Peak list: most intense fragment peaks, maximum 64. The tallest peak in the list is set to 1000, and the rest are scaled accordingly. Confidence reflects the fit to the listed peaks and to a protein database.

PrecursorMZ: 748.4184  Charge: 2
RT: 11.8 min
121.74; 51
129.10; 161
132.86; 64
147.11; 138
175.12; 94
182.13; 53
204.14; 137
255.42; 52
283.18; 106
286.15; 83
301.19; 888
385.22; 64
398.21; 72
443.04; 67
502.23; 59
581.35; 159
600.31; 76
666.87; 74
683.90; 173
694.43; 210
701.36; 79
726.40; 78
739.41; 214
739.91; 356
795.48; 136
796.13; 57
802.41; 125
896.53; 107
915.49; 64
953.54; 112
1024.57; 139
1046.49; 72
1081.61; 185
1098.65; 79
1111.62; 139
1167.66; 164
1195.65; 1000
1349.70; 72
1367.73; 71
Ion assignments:
129.10 → y(1)-18
147.11 → y(1)
204.14 → y(2)
283.18 → y(3)-18
286.15 → b(2)
301.19 → y(3)
385.22 → b(3)
398.21 → y(4)-17
581.35 → b(5)
600.31 → y(7)
683.90 → y(14)(2+)
694.43 → b(6)
701.36 → y(8)
739.41 → precursor-18(2+)
739.91 → precursor-17(2+)
795.48 → b(7)
802.41 → y(9)
896.53 → b(8)
915.49 → y(10)
953.54 → b(9)
1024.57 → b(10)
1081.61 → b(11)
1111.62 → y(12)
1167.66 → a(12)
1195.65 → b(12)
Leading candidate: ERVPVITTGAGNPGK - 99%
Precursor error: +4.5 ppm; Intensity explained: 84%; Bond coverage: 13 of 14; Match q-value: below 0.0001; Precursor neutral mass: 1494.822 Da

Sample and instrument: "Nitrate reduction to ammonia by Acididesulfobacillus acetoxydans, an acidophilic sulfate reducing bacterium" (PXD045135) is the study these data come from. The specimen is from Acididesulfobacillus acetoxydans. Conditions of this sample: strain: DSM 29876; material: cells; medium: anoxic basal medium with glycerol and yeast extract; time: mid-exponential phase; treatment: nitrate as electron acceptor (20 mM nitrate). Digested with trypsin. Fragmentation by HCD; spectra measured on Orbitrap Exploris 480.